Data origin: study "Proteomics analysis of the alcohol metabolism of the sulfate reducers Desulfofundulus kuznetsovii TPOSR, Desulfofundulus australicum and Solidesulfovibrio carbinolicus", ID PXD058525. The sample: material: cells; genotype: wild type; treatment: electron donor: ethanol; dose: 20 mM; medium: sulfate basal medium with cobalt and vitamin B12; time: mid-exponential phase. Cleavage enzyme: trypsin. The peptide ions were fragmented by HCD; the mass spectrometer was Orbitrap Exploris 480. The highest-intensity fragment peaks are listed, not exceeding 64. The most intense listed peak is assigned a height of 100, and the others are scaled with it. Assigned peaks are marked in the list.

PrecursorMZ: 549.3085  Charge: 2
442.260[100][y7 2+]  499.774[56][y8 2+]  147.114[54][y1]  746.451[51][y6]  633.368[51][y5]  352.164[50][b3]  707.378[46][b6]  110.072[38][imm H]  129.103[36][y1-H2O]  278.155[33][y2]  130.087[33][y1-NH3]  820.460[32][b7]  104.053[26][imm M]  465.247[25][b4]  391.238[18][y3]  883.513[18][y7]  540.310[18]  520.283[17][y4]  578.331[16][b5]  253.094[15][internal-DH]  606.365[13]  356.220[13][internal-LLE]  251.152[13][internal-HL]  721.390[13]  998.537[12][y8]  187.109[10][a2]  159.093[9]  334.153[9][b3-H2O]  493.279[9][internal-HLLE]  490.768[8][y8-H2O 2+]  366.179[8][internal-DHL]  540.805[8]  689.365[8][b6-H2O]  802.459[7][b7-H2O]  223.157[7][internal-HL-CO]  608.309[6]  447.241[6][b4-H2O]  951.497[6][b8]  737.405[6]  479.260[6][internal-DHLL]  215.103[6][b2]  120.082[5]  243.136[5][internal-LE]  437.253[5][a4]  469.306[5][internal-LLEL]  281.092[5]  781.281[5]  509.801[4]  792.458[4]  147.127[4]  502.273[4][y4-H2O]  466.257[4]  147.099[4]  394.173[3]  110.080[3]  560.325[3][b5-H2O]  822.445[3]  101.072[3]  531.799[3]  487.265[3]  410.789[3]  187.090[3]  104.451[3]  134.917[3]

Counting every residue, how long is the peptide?
Peptide length = 9 residues.

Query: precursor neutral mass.
From (m/z − 1.00728) × 2 we get 1096.602 Da.

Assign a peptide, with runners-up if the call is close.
{"VDHLLELMK": "firm, 99%"}

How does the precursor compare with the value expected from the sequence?
The deviation from the calculated m/z of 549.3048 is +6.7 ppm.

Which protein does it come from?
Integration host factor subunit alpha (C3Y92_00740, A0A4P6HFG9, Solidesulfovibrio carbinolicus), residues 30 to 38.

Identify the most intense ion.
The peak at m/z 442.260 belongs to y7 2+, i.e. the last 7 residues (HLLELMK), charge 2+.